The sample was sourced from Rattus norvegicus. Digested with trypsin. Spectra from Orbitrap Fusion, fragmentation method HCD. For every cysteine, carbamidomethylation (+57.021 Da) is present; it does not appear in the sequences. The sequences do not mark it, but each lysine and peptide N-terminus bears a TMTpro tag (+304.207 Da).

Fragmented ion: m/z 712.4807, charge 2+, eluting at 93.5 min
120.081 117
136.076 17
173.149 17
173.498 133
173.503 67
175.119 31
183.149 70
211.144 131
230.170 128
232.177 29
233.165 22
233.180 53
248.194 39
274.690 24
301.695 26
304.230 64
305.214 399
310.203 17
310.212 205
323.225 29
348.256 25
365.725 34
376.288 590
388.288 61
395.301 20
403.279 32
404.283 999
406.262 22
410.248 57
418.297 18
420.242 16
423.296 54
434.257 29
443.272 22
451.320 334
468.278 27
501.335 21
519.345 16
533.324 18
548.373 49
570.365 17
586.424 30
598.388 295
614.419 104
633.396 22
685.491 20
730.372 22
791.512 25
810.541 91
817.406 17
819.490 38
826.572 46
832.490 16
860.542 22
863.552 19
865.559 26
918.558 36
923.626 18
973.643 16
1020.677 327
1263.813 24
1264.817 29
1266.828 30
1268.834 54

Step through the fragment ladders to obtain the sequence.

The precursor ion (m/z 712.4807, charge 2+) has a neutral mass of 1422.947 Da.

y series, C-terminal end first, starting from the mass of water plus a proton (19.018):
y1 451.320: +432.302 = K(+304.21)
y2 598.388: +147.068 = F
y4 810.541: +212.153 = maybe L/I + V; order not shown
y5 923.626: +113.085 = L/I
y6 1020.677: +97.051 = P
From the end of the y ladder to the whole peptide (MH+): 403.28 = V with the terminal +304.21

In the b series, reading runs from the N-terminus and begins at a proton (1.007):
b1 404.283: +403.276 = V with the terminal +304.21
b2 501.335: +97.052 = P
b3 614.419: +113.084 = L/I
b5 826.572: +212.153 = maybe L/I + V; order not shown
b6 973.643: +147.071 = F
Gap from the last b ion to MH+ - H2O: 432.30 = K(+304.21)

So far the sequence reads VPL<212.153>FK, with masses in place of the unread parts. Leu and Ile weigh the same, so both are written L.

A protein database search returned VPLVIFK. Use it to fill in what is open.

VI accounts for the 212.153 gap (calc. 212.152).
Calculated mass 1422.946 Da; observed 1422.947 Da.

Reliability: 85%
Annotation:
m/z 451.320: y1
m/z 598.388: y2
m/z 810.541: y4
m/z 923.626: y5
m/z 1020.677: y6
m/z 404.283: b1
m/z 501.335: b2
m/z 614.419: b3
m/z 826.572: b5
m/z 973.643: b6
m/z 376.288: a1
m/z 586.424: a3
m/z 183.149: int. PL-28
m/z 211.144: int. PL
m/z 310.212: int. PLV
m/z 423.296: int. PLVI
m/z 570.365: int. PLVIF
m/z 120.081: Imm-F
m/z 305.214: whole tag